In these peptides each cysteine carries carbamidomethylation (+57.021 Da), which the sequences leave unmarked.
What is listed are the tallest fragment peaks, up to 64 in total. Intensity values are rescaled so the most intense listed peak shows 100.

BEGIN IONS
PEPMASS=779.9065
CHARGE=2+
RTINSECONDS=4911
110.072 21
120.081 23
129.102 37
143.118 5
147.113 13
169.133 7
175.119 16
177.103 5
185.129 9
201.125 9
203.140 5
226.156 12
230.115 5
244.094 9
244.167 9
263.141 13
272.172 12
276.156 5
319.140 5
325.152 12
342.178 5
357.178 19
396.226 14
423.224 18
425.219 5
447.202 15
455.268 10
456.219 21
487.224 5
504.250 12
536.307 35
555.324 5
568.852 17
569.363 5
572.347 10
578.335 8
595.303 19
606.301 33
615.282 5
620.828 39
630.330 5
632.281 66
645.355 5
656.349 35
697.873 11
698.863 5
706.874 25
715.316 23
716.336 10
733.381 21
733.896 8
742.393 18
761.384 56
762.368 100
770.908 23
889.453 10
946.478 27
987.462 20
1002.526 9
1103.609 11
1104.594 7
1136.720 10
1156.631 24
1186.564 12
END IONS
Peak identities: 456.219 = y5, 987.462 = y10, 572.347 = b5, 889.453 = b8, 1103.609 = b10, 620.828 = b11 2+, 656.349 = b12 2+, 706.874 = b13 2+, 742.393 = b14 2+, 230.115 = y3-H2O, 555.324 = b5-NH3, 697.873 = b13-H2O 2+, 733.381 = b14-H2O 2+, 770.908 = p-H2O 2+, 110.072 = immonium H
Sequence: KTQTISTETIHATAG
Certainty: almost certain
Modifications: none | Calculated monoisotopic mass: 1557.7999 Da | Precursor mass error: -0.9 ppm | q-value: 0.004 | Cleavage: one end was not made by the enzyme | Order taken from the database: K1-I5, S6-E8, T9-I10

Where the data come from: Sample conditions: organism: Synechococcus; treatment: cyanophage infection. enzyme=trypsin. The instrument in this experiment was Q Exactive; ions were fragmented by HCD.